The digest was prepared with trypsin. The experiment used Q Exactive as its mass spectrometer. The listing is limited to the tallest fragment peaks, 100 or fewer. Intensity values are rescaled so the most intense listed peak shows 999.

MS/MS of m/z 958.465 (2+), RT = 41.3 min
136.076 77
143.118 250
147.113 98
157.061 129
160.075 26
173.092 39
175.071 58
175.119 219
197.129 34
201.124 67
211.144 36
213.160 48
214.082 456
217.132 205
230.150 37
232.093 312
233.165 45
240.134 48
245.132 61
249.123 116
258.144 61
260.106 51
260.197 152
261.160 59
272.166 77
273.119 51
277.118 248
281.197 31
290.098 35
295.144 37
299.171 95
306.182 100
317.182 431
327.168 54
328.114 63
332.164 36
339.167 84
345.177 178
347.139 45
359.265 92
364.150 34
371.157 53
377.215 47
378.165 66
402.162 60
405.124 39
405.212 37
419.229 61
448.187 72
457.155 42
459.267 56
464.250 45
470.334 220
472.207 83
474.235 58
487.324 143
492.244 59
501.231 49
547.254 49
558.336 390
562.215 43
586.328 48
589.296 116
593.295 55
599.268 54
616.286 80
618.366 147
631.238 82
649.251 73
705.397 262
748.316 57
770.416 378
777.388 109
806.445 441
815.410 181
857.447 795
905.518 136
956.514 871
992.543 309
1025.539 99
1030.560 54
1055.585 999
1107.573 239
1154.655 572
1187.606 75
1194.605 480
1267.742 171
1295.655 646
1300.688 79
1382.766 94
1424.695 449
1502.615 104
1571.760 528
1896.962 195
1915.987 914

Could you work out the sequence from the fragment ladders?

Precursor: m/z 958.465; charge: 2+; neutral mass: 1914.915 Da.

Reading the y ions from the C-terminus, with water plus a proton (19.018) as the start:
y1 147.113: +128.095 = K
y2 260.197: +113.084 = L/I
y3 359.265: +99.068 = V
y4 487.324: +128.059 = Q
y5 618.366: +131.042 = M
y6 705.397: +87.031 = S
y7 806.445: +101.048 = T
y8 905.518: +99.073 = V
y9 992.543: +87.025 = S
y10 1107.573: +115.030 = D
y11 1194.605: +87.032 = S
y12 1295.655: +101.050 = T
y13 1424.695: +129.040 = E
y14 1571.760: +147.065 = F
From the last y ion up to MH+: 344.16 = a stretch that the mass alone does not identify

b series, reading in from the N-terminus, initial value a proton (1.007):
b2 175.071: +174.064 = perhaps S + S
b3 232.093: +57.022 = G
b4 345.177: +113.084 = L/I
b5 492.244: +147.067 = F

So far the sequence reads [gap 174.064]GLFETSDSVTSMQVLK, with masses in place of the unread parts. Any L could be I.

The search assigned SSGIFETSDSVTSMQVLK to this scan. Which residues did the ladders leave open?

- SS: calculated 174.064, observed 174.064
The whole peptide comes to 1914.924 Da, against 1914.915 measured.

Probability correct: 99%
Assignments: 147.113 (y(1)), 260.197 (y(2)), 359.265 (y(3)), 487.324 (y(4)), 618.366 (y(5)), 705.397 (y(6)), 806.445 (y(7)), 905.518 (y(8)), 992.543 (y(9)), 1107.573 (y(10)), 1194.605 (y(11)), 1295.655 (y(12)), 1424.695 (y(13)), 1571.760 (y(14)), 175.071 (b(2)), 232.093 (b(3)), 345.177 (b(4)), 492.244 (b(5)), 589.296 (y(11)-NH3++), 157.061 (b(2)-H2O), 214.082 (b(3)-H2O), 327.168 (b(4)-H2O), 474.235 (b(5)-H2O), 317.182 (a(4)), 464.250 (a(5)), 240.134 (internal SGI-H2O), 258.144 (internal SGI), 290.098 (internal SDS), 347.139 (internal SMQ), 378.165 (internal FET), 405.212 (internal SGIF), 448.187 (internal TSMQ)